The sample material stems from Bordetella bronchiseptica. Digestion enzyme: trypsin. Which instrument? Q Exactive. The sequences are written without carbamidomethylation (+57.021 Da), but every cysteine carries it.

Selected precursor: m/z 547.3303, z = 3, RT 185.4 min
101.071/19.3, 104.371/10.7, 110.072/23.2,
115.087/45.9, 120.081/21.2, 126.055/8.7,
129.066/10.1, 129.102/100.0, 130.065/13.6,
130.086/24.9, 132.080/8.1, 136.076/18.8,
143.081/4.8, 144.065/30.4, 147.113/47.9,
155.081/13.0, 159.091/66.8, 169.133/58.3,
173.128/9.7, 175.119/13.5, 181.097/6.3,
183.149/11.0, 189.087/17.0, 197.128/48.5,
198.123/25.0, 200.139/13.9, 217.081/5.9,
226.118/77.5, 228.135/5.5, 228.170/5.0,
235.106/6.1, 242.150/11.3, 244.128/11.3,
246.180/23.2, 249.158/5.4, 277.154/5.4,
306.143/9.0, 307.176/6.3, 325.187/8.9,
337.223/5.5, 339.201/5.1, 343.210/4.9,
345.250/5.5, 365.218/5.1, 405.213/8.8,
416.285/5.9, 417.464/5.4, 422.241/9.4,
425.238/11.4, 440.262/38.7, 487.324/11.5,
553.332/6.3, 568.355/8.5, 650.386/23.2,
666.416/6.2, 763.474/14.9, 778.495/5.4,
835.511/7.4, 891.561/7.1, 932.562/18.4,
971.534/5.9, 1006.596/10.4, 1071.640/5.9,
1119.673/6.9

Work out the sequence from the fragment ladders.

Neutral mass 1638.969 Da (precursor m/z 547.3303, 3+).

The y ladder begins at 19.018 (water plus a proton) and is read from the C-terminus:
y1 147.113: +128.095 = K
y2 246.180: +99.067 = V
y3 345.250: +99.070 = V
y4 416.285: +71.035 = A
y5 487.324: +71.039 = A
y6 650.386: +163.062 = Y
y7 763.474: +113.088 = L/I
y8 891.561: +128.087 = K
y9 1006.596: +115.035 = D
y10 1119.673: +113.077 = L/I
Step from the final y ion to the whole peptide (MH+): 520.30 = an open gap

b series | from N-terminus | start H+ (1.007):
b2 197.128: +196.121 = maybe P + V; order not shown
b3 325.187: +128.059 = Q
b4 422.241: +97.054 = P

Given the precursor mass, the b ion at 422.241 and the y ion at 1119.673 break bonds that are 99.07 apart: V

From these steps alone: (196.121 Da)QPVLDKLYAAVVK. Read L as L or I.

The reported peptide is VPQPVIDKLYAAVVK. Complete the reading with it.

VP accounts for the 196.121 gap (calc. 196.121).
Calculated mass 1638.971 Da; observed 1638.969 Da.

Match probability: 0.99
Ions assigned: [(101.071, "immonium Q"), (129.102, "y1-H2O"), (130.086, "y1-NH3"), (136.076, "immonium Y"), (147.113, "y1"), (169.133, "a2"), (173.128, "y3++"), (197.128, "b2"), (228.170, "y2-H2O"), (242.150, "int. AAV"), (246.180, "y2"), (306.143, "int. YAA"), (307.176, "b3-H2O"), (325.187, "b3"), (345.250, "y3"), (405.213, "b4-NH3"), (416.285, "y4"), (422.241, "b4"), (425.238, "int. PVID"), (487.324, "y5"), (553.332, "int. PVIDK"), (650.386, "y6"), (666.416, "int. PVIDKL"), (763.474, "y7"), (891.561, "y8"), (1006.596, "y9"), (1119.673, "y10")]